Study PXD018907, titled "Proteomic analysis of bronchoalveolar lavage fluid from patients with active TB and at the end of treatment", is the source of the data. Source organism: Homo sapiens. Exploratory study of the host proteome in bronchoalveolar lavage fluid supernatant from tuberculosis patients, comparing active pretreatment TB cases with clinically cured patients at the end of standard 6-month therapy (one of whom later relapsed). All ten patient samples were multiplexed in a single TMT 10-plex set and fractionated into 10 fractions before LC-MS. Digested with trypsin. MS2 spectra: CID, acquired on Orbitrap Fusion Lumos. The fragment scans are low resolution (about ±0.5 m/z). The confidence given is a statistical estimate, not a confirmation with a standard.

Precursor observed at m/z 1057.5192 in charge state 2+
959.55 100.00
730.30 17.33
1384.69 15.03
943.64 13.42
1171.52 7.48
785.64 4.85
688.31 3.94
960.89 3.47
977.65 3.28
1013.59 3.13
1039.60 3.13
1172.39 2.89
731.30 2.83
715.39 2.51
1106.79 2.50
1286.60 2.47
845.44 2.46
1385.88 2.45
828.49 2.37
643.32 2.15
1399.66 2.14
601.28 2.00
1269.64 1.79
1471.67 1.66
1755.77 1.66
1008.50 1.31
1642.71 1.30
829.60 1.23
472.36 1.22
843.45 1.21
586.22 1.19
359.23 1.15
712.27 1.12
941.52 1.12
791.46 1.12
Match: [TMT6plex]-ELNELDYYDSPSVNAR
Posterior probability: 99%
Mods: a TMT 6/10/11-plex tag on the N-terminus | Chemical formula: C89[13C]4H141N22[15N]O33 | Explained intensity: 38% | Cleavages seen: 9 of 15 | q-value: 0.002 | Protein: Alpha-actinin-1 (ACTN1, P12814) | Protein's organism: Homo sapiens | Termini: one end was not made by the enzyme | Order not fixed by the main ion series: N3-E4, P11-R16
Peak labels:
359.23,b1
472.36,b2
643.32,y6
715.39,b4
730.30,y7
731.30,y7 isotope
828.49,b5
829.60,b5 isotope
845.44,y8
943.64,b6
1008.50,y9
1171.52,y10
1172.39,y10 isotope
1286.60,y11
1384.69,b9
1385.88,b9 isotope
1399.66,y12
1471.67,b10
1642.71,y14